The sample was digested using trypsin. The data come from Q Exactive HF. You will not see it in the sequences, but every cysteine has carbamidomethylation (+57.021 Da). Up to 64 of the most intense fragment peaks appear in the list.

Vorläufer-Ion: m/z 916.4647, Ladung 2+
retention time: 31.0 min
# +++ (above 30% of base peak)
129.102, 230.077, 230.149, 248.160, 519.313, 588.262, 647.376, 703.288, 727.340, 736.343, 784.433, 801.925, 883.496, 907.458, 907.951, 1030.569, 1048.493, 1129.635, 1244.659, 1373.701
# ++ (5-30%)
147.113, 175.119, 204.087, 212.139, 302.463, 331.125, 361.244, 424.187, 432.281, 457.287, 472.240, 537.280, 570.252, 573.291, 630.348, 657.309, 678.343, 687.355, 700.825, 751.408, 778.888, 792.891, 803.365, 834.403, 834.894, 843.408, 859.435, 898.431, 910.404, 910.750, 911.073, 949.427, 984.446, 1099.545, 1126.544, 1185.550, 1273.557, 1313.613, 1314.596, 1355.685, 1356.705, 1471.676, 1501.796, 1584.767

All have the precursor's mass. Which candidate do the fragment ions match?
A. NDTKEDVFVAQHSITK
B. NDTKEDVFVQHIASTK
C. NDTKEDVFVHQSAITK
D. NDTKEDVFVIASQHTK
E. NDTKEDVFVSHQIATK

NDTKEDVFVHQSAITK, option C. Matched b and y ions stand at 25 for A, 25 for B, 32 for C, 22 for D and 24 for E.

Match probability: 99%
Ions assigned: 147.113 -> y1, 248.160 -> y2, 361.244 -> y3, 432.281 -> y4, 519.313 -> y5, 647.376 -> y6, 784.433 -> y7, 883.496 -> y8, 1030.569 -> y9, 1129.635 -> y10, 1244.659 -> y11, 1373.701 -> y12, 687.355 -> y12^2, 1501.796 -> y13, 751.408 -> y13^2, 801.925 -> y14^2, 859.435 -> y15^2, 230.077 -> b2, 331.125 -> b3, 588.262 -> b5, 703.288 -> b6, 949.427 -> b8, 1048.493 -> b9, 1185.550 -> b10, 1313.613 -> b11, 657.309 -> b11^2, 700.825 -> b12^2, 1471.676 -> b13, 736.343 -> b13^2, 1584.767 -> b14, 792.891 -> b14^2, 843.408 -> b15^2, 129.102 -> y1-H2O, 230.149 -> y2-H2O, 630.348 -> y6-NH3, 1355.685 -> y12-H2O, 678.343 -> y12-H2O^2, 570.252 -> b5-H2O, 727.340 -> b13-H2O^2, 834.403 -> b15-H2O^2, 834.894 -> b15-NH3^2, 907.458 -> p-H2O^2, 907.951 -> p-NH3^2, 472.240 -> int(KEDV)